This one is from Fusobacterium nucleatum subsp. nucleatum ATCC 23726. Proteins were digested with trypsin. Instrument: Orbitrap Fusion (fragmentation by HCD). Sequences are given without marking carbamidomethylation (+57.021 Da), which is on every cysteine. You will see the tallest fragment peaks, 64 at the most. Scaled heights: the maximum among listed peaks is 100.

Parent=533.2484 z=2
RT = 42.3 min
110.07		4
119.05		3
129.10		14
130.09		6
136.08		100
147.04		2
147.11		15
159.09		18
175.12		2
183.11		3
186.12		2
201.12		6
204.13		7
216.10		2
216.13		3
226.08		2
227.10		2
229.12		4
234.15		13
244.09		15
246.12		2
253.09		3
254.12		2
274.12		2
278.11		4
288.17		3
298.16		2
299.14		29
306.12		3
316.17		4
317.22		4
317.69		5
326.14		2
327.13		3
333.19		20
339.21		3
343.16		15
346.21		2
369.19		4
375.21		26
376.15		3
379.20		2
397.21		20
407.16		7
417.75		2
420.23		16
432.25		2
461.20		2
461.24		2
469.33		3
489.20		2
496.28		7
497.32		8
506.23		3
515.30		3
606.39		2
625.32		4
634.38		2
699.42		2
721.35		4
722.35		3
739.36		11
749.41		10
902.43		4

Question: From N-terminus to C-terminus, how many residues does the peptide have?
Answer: Number of residues: 8.

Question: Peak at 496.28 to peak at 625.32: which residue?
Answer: Gap 129.04: glutamate (E), residue mass 129.04.

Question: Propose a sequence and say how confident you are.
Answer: YYNEVYSK
Estimated probability: 0.99

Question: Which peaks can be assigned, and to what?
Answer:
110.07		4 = none
119.05		3 = none
129.10		14 = y(1)-H2O
130.09		6 = y(1)-NH3
136.08		100 = immonium Y
147.04		2 = none
147.11		15 = y(1)
159.09		18 = none
175.12		2 = none
183.11		3 = none
186.12		2 = none
201.12		6 = internal-EV-CO
204.13		7 = none
216.10		2 = internal-NE-CO
216.13		3 = y(2)-H2O
226.08		2 = internal-NE-H2O
227.10		2 = none
229.12		4 = internal-EV
234.15		13 = y(2)
244.09		15 = internal-NE
246.12		2 = none
253.09		3 = none
254.12		2 = none
274.12		2 = none
278.11		4 = internal-YN
288.17		3 = none
298.16		2 = none
299.14		29 = a(2)
306.12		3 = none
316.17		4 = none
317.22		4 = none
317.69		5 = none
326.14		2 = none
327.13		3 = b(2)
333.19		20 = none
339.21		3 = none
343.16		15 = internal-NEV
346.21		2 = none
369.19		4 = none
375.21		26 = none
376.15		3 = none
379.20		2 = y(3)-H2O
397.21		20 = y(3)
407.16		7 = internal-YNE
417.75		2 = none
420.23		16 = none
432.25		2 = none
461.20		2 = none
461.24		2 = none
469.33		3 = none
489.20		2 = none
496.28		7 = y(4)
497.32		8 = none
506.23		3 = internal-YNEV
515.30		3 = none
606.39		2 = none
625.32		4 = y(5)
634.38		2 = none
699.42		2 = none
721.35		4 = y(6)-H2O
722.35		3 = none
739.36		11 = y(6)
749.41		10 = none
902.43		4 = y(7)